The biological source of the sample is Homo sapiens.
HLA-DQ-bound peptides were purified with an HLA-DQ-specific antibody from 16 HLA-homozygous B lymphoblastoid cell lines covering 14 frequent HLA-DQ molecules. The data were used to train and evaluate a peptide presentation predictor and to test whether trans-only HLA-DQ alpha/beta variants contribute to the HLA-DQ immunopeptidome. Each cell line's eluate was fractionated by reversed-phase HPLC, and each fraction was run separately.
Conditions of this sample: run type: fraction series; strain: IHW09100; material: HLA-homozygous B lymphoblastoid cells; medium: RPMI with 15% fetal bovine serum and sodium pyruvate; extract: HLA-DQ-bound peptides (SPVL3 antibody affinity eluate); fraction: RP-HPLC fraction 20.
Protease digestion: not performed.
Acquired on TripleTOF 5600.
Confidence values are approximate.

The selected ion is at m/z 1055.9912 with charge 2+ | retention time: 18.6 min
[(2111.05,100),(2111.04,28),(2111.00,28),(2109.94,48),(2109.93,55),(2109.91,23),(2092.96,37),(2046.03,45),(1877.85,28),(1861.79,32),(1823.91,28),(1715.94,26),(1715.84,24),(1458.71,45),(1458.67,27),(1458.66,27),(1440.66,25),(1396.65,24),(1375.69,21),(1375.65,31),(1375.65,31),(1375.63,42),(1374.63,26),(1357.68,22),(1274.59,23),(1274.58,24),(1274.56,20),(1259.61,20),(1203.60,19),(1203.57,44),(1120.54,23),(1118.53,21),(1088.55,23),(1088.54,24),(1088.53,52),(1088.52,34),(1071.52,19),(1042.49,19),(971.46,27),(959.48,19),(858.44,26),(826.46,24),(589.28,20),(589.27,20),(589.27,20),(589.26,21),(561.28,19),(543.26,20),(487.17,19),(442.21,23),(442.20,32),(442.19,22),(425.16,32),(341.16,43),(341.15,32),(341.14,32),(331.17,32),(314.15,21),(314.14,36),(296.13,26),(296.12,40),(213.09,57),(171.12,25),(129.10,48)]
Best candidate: TPDQFM(ox)TADETRNLQNVD (90%)
Calculated monoisotopic mass: 2109.9273 Da | Share of listed intensity explained: 27% | Precursor neutral mass: 2109.968 Da | Order taken from the database: T1-D3, R12-D18
Ion assignments: 1088.53 y9; 1203.57 y10; 296.12 b3-18; 314.14 b3; 341.14 internal PDQ; 442.20 b4; 425.16 b4-17; 1861.79 b16-17; 1375.65 y12; 1458.67 y13-64; 858.44 y7; 171.12 a2; 1274.59 y11; 1357.68 y12-18; 589.26 b5; 1071.52 y9-17; 959.48 y8